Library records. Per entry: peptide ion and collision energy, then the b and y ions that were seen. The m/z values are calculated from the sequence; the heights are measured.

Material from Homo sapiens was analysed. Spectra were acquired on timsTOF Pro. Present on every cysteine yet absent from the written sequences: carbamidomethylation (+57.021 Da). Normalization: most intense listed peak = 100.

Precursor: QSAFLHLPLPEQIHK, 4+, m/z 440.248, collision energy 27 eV
284.1717	100	y2
342.6768	45	b6²⁺
376.2085	99	y6²⁺
397.2558	32	y3
434.2034	75	b4
525.3143	57	y4
654.3569	40	y5
681.3643	9	b12²⁺
751.4097	66	y6
797.4305	34	b7
815.4592	9	y14²⁺
864.4938	30	y7
961.5466	53	y8

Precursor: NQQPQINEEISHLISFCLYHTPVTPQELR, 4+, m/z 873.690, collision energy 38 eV
243.1088	59	b2
288.2030	24	y2
371.1674	100	b3
468.2201	14	b4
470.2665	28	y8²⁺
520.7904	45	y9²⁺
545.3042	24	y4
589.3198	45	y10²⁺
596.2787	27	b5
642.3569	47	y5
670.8515	49	y11²⁺
709.3628	39	b6
727.3936	77	y12²⁺
743.4046	28	y6
766.3786	22	b13²⁺
823.4057	12	b7
866.4366	6	b15²⁺
880.9431	40	y14²⁺
924.4591	32	y15²⁺
939.5258	88	y8
952.4483	42	b8
981.0011	31	y16²⁺
1019.9862	25	b17²⁺
1037.5431	33	y17²⁺
1040.5735	13	y9
1106.0726	27	y18²⁺
1149.5886	53	y19²⁺
1177.6324	43	y10
1206.1306	16	y20²⁺
1270.6520	38	y21²⁺
1392.1947	25	y23²⁺
1418.6659	6	b12
1448.7367	38	y24²⁺

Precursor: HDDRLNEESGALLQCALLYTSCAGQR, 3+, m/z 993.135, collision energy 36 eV
303.1775	31	y2
360.1990	5	y3
431.2361	41	y4
528.2505	25	y9²⁺
548.7363	23	b9²⁺
591.2668	19	y5
612.7656	100	b11²⁺
637.3052	23	b5
669.3077	31	b12²⁺
678.2988	47	y6
700.3265	11	y12²⁺
725.8497	85	b13²⁺
764.3558	25	y13²⁺
779.3464	38	y7
789.8790	42	b14²⁺
820.8978	32	y14²⁺
869.8943	31	b15²⁺
880.3907	11	b7
905.4128	23	b16²⁺
942.4098	46	y8
961.9549	22	b17²⁺
1009.4333	14	b8
1018.4969	36	b18²⁺
1055.4939	36	y9
1100.0286	35	b19²⁺
1150.5524	28	b20²⁺
1168.5779	32	y10
1171.0492	11	y21²⁺
1194.0685	28	b21²⁺
1224.5239	35	b11
1227.5912	12	y22²⁺
1239.6150	14	y11
1305.6417	22	y23²⁺
1309.6023	11	b23²⁺
1337.6080	40	b12
1399.6456	5	y12
1527.7042	5	y13

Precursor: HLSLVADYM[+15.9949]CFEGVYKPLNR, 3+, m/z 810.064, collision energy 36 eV
251.1503	75	b2
451.2664	66	b4
473.7771	49	y8²⁺
499.2987	70	y4
523.7524	27	b9²⁺
538.2984	48	y9²⁺
550.3348	44	b5
611.8326	50	y10²⁺
621.3719	63	b6
627.3937	25	y5
677.3019	11	b11²⁺
736.3988	65	b7
765.3656	55	y12²⁺
770.3340	76	b13²⁺
790.4570	100	y6
889.5254	10	y7
899.4622	41	b8
901.3998	53	b15²⁺
939.9293	21	y15²⁺
946.5469	48	y8
989.4635	64	y16²⁺
1046.4976	54	b9
1075.5895	35	y9
1089.5216	43	y18²⁺
1146.0636	38	y19²⁺

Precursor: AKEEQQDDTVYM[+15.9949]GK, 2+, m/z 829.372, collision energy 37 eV
329.1819	11	b3
351.1697	12	y3
458.2245	6	b4
514.2330	18	y4
586.2831	7	b5
714.3417	8	b6
714.3491	7	y6
829.3687	100	b7
829.3760	44	y7
944.3956	8	b8
944.4030	6	y8
1045.4432	3	b9
1072.4615	4	y9
1144.5117	5	b10
1200.5201	8	y10
1307.5750	7	b11
1329.5627	2	y11
1458.6053	2	y12

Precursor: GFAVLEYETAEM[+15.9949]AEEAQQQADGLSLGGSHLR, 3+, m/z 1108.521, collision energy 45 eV
276.1343	31	b3
288.2030	21	y2
313.6721	49	y6²⁺
375.2027	100	b4
425.2619	22	y3
470.2722	29	y9²⁺
488.2867	94	b5
556.2964	31	y11²⁺
569.3154	40	y5
591.8149	42	y12²⁺
617.3293	56	b6
626.3369	54	y6
655.8442	34	y13²⁺
719.8735	64	y14²⁺
780.3926	24	b7
783.9028	47	y15²⁺
819.4213	31	y16²⁺
826.4530	50	y8
883.9426	24	y17²⁺
909.4352	20	b8
948.4639	17	y18²⁺
983.9825	42	y19²⁺
996.5585	18	y10
1010.4829	32	b9
1057.5002	29	y20²⁺
1081.5200	21	b10
1111.5854	42	y11
1122.0215	47	y21²⁺
1157.5400	24	y22²⁺
1182.6226	14	y12
1208.0638	44	y23²⁺
1210.5626	37	b11
1272.5852	12	y24²⁺
1310.6812	22	y13
1354.1168	38	y25²⁺
1357.5980	5	b12
1418.6382	14	y26²⁺
1428.6351	16	b13
1475.1802	32	y27²⁺
1560.2329	16	y29²⁺

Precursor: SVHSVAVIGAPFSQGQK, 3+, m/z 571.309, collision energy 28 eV
291.1557	63	b6²⁺
324.1666	44	b3
332.1928	38	y3
396.2060	100	y7²⁺
411.1987	34	b4
425.7427	38	b9²⁺
431.7245	69	y8²⁺
460.2514	55	y4
510.2671	60	b5
547.2834	70	y5
581.3042	67	b6
583.3218	21	b12²⁺
680.3726	77	b7
694.3519	34	y6
791.4046	59	y7
793.4567	21	b8
850.4781	34	b9
862.4418	30	y8
919.4632	37	y9
921.5153	58	b10
1032.5472	28	y10

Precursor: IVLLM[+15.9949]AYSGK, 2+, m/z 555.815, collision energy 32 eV
213.1598	73	b2
291.1663	40	y3
326.2438	74	b3
454.2296	89	y4
525.2667	66	y5
672.3021	91	y6
785.3862	73	y7
898.4703	100	y8
997.5387	53	y9